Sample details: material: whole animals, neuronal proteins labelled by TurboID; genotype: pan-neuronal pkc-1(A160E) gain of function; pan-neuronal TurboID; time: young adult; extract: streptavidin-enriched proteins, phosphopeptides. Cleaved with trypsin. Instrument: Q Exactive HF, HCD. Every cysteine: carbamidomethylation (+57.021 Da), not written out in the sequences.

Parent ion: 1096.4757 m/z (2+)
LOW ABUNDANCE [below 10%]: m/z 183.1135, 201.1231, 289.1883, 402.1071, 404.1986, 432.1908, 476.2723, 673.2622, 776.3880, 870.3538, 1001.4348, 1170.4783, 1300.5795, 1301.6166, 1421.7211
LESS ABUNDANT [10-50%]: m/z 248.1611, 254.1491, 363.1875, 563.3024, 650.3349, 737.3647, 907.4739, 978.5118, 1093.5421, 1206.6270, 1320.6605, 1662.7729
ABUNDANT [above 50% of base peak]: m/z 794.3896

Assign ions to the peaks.
248.1611 -> y2 +TK, 363.1875 -> y3 +D, 476.2723 -> y4 +I, 563.3024 -> y5 +S, 650.3349 -> y6 +S, 737.3647 -> y7 +S, 794.3896 -> y8 +G, 907.4739 -> y9 +I, 978.5118 -> y10 +A, 1093.5421 -> y11 +D, 1206.6270 -> y12 +L, 1320.6605 -> y13 +N, 1421.7211 -> y14 +T, 201.1231 -> b2 +LS, 432.1908 -> b4 +AC, 776.3880 -> y8-H2O, 1662.7729 -> y17-H3PO4, 183.1135 -> b2-H2O, 254.1491 -> b3-H2O, 673.2622 -> b7-H3PO4, 1001.4348 -> b10-H3PO4, 1300.5795 -> b13-H3PO4, 404.1986 -> a4

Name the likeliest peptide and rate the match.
{"LSACGS(+79.97)DTNLDAIGSSSIDTK": "98%"}

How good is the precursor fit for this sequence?
theoretical_mz=1096.4749; error=+0.8 ppm.

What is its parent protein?
Arf-GAP with ANK repeat and PH domain-containing protein cnt-1 (cnt-1, Q9XXH8), residues 636 to 656.

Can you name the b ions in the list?
b2 and b4.